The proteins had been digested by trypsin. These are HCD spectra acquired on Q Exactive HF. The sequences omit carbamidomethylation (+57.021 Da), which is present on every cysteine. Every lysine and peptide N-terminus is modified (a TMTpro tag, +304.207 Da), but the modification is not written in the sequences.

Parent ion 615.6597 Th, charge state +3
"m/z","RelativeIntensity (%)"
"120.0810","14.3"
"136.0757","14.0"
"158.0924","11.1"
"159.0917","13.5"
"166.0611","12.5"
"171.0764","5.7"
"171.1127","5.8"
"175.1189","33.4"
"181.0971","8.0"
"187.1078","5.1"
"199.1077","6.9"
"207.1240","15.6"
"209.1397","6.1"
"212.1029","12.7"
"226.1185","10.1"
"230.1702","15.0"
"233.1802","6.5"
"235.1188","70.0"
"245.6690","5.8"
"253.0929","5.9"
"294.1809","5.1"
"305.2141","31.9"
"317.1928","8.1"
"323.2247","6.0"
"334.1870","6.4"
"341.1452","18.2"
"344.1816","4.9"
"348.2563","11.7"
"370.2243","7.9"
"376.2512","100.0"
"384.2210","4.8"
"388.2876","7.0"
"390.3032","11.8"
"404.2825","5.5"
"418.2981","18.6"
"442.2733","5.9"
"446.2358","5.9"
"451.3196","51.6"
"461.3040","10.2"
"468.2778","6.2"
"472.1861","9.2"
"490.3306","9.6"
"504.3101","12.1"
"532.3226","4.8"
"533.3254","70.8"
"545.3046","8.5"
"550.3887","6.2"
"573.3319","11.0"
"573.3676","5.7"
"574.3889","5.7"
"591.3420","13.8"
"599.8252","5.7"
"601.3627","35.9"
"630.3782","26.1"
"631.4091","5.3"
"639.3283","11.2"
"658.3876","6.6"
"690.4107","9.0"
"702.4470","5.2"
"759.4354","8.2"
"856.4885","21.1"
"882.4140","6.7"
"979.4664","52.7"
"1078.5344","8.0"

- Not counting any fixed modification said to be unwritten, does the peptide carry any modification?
  No, there is none to report.

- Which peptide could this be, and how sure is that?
  IDPHVPNEMLYGR (99%)

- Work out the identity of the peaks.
  136.0757 imm. Y
158.0924 y1-NH3
175.1189 y1
305.2141 intact tag
334.1870 internal PHV
341.1452 internal PNE
384.2210 b4^2+
390.3032 a1
418.2981 b1
472.1861 internal PNEM
533.3254 b2
630.3782 b3
639.3283 y5
882.4140 y7
979.4664 y8
1078.5344 y9

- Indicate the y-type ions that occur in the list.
  y1, y5, y7, y8 and y9.

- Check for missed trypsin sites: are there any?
  No.

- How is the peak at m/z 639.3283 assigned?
  At m/z 639.3283: y5, corresponding to the last 5 residues (MLYGR), charge 1+.